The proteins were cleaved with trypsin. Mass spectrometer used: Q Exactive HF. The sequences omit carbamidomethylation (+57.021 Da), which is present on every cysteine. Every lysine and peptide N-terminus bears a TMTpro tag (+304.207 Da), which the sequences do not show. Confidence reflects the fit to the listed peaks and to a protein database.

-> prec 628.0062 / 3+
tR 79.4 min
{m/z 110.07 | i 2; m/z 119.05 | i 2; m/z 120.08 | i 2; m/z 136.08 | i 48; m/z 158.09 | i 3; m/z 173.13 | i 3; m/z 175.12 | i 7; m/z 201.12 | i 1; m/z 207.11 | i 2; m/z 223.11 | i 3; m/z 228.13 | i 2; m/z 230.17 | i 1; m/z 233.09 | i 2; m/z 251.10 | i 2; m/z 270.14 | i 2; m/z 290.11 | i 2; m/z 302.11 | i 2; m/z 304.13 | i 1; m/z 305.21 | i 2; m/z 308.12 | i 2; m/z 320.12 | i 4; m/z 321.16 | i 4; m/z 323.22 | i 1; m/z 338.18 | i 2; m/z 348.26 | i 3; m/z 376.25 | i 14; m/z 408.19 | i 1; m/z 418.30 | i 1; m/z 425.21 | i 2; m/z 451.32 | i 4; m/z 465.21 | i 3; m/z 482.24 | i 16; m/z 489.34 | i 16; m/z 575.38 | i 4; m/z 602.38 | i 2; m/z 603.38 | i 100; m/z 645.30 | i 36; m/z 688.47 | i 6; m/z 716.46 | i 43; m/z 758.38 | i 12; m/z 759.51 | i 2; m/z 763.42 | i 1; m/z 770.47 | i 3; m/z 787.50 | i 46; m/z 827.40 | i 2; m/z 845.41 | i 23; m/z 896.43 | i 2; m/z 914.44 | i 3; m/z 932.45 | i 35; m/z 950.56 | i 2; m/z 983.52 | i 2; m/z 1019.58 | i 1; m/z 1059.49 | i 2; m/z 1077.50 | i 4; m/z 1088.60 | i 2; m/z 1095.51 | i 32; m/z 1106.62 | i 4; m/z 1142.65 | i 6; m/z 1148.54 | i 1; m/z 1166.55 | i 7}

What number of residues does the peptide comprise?
The peptide is 14 residues long.

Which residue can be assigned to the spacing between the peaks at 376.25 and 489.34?
The observed gap, 113.09, agrees with the residue mass of leucine or isoleucine (L/I), 113.08.

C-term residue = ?
Arginine (R).

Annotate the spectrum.
immonium Y	136.08
y1-NH3	158.09
int. SI-CO	173.13
y1	175.12
int. SI	201.12
int. YS-CO	223.11
int. LN	228.13
int. YS-H2O	233.09
int. YS	251.10
int. YGS-H2O	290.11
whole tag	305.21
int. YGS	308.12
y2-NH3	321.16
y2	338.18
a1	348.26
b1	376.25
y3-NH3	408.19
y3	425.21
y4-NH3	465.21
y4	482.24
b2	489.34
a3	575.38
b3	603.38
y5	645.30
a4	688.47
b4	716.46
y6	758.38
a5	759.51
b5-NH3	770.47
b5	787.50
y7-H2O	827.40
y7	845.41
y8-H2O	914.44
y8	932.45
b6	950.56
b7-H2O	1019.58
y9-H2O	1077.50
y9	1095.51
b8-H2O	1106.62
y10-H2O	1148.54
y10	1166.55

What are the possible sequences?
{"ALNLAYSSIYGSYR": "secure, 99%"}

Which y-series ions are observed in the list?
y1, y2, y3, y4, y5, y6, y7, y8, y9 and y10.

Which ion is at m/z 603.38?
The ion at m/z 603.38 is b3, corresponding to the first 3 residues (ALN), charge 1+.

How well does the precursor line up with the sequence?
Calc. m/z 628.0058, error +0.6 ppm.

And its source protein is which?
Cytoplasmic FMR1-interacting protein (Cyfip1, A0ABK0LKV3), residues 900 to 913 (not unique: other genes encoding it, 1).